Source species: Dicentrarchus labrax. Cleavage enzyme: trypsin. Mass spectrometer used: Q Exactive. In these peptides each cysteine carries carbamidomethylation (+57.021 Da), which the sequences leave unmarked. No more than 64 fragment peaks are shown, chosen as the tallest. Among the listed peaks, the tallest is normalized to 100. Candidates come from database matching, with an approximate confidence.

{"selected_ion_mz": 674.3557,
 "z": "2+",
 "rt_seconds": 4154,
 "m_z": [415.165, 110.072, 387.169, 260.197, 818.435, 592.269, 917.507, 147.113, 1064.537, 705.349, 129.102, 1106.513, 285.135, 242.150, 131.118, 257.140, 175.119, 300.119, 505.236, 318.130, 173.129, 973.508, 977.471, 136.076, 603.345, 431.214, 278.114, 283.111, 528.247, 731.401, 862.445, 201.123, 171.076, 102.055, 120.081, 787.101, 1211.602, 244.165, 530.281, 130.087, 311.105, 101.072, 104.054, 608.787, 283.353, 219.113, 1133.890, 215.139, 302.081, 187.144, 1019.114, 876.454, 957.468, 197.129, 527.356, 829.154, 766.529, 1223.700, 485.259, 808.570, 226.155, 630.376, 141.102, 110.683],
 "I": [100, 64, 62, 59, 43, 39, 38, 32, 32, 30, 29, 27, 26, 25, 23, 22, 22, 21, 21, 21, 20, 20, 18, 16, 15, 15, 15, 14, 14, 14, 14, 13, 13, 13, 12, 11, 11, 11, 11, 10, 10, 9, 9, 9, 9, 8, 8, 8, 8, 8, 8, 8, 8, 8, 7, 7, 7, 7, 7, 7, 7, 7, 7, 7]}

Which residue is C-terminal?
Arginine, R.

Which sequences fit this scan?
TSEIVILSGEGSR, very likely

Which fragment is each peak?
y8 = 818.435, y6 = 592.269, y9 = 917.507, y7 = 705.349, y1 = 175.119, b3-18 = 300.119, y5 = 505.236, b3 = 318.130, b4 = 431.214, b2-18 = 171.076, imm E = 102.055, b5 = 530.281